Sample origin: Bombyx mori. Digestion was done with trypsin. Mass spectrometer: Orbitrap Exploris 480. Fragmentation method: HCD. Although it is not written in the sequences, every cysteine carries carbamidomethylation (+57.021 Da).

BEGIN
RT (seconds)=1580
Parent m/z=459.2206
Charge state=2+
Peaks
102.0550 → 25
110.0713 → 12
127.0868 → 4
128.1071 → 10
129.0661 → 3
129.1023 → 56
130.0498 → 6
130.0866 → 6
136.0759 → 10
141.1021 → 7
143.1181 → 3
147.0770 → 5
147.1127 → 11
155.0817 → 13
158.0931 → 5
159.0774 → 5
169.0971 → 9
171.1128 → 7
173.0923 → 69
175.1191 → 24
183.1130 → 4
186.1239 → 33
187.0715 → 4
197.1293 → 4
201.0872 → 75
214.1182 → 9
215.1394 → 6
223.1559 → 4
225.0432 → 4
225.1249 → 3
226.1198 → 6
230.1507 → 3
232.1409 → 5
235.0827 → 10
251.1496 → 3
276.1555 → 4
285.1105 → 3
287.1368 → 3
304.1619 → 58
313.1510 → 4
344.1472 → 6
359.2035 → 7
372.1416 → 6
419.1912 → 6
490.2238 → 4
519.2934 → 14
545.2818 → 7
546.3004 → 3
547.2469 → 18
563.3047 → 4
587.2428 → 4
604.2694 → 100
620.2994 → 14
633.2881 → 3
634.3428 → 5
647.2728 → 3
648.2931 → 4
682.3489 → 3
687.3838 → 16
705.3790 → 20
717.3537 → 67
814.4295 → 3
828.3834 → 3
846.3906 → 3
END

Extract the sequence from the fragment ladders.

Precursor at m/z 459.2206 and 2+, hence neutral mass 916.427 Da.

y series, C-terminal residue first, counted from water plus a proton (19.018):
y1 175.1191: +156.1013 = R
y2 304.1619: +129.0428 = E
y3 419.1912: +115.0293 = D
y4 490.2238: +71.0326 = A
y5 547.2469: +57.0231 = G
y6 604.2694: +57.0225 = G
y7 717.3537: +113.0843 = L/I
y8 846.3906: +129.0369 = E
Final y -> MH+: 71.04 = A

Answer: the peptide is AELGGADER, with calculated mass 916.425 Da. The ladders do not distinguish L from I.

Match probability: 0.99
Marked peaks: E immonium (102.0550) | internal GA (129.0661) | internal LG-28 (143.1181) | y1-17 (158.0931) | internal AD-28 (159.0774) | internal LG (171.1128) | a2 (173.0923) | y1 (175.1191) | internal AD (187.0715) | b2 (201.0872) | y2-17 (287.1368) | y2 (304.1619) | y3 (419.1912) | y4 (490.2238) | y5 (547.2469) | y6-17 (587.2428) | y6 (604.2694) | y7 (717.3537) | y8-18 (828.3834) | y8 (846.3906)